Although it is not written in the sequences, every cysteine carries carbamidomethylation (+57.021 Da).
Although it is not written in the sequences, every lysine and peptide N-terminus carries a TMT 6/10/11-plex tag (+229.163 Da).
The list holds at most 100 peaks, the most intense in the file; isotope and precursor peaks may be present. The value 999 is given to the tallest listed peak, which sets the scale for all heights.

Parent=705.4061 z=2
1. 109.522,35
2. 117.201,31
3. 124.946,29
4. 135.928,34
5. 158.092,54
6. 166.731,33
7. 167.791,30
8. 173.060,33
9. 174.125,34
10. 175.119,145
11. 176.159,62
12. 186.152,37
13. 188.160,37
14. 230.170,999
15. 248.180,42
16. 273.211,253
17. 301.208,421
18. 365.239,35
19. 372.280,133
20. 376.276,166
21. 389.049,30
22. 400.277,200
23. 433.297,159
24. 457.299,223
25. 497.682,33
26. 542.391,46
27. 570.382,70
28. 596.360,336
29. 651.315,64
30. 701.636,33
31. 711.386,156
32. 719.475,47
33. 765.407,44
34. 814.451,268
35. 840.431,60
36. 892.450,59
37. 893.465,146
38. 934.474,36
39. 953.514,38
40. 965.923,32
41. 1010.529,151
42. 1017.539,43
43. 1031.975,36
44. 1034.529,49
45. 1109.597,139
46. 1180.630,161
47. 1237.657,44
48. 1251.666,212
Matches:
#1 AVGLEDYGK, 99%
Mods: only the fixed ones | Mass error: +0.6 ppm | Bonds covered: 8 of 8 | From protein: Acyl-CoA dehydrogenase family member 10 (ACAD10, Q6JQN1) | Specificity: one end was not made by the enzyme | Stretches of unproven order: none
Ion assignments: 230.170 intact tag | 273.211 a1 | 301.208 b1 | 372.280 a2 | 376.276 y1 | 400.277 b2 | 433.297 y2 | 457.299 b3 | 542.391 a4 | 570.382 b4 | 596.360 y3 | 711.386 y4 | 814.451 b6 | 840.431 y5 | 953.514 y6 | 1010.529 y7 | 1034.529 b8 | 1109.597 y8

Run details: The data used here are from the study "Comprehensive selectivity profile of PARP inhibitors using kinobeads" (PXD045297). Organism: Homo sapiens. Kinobeads competition pull-down with PARP inhibitors (olaparib, talazoparib, niraparib) in a lysate mix of human cell lines and placenta, in a 9-point dose-response with TMT quantification. The aim is to find kinase off-targets of each inhibitor. Experimental condition: material: lysate mix of HEK293, K-562, HepG2 cells and placenta; method: kinobeads pull-down, TMT labelled. The peptides result from digestion with trypsin.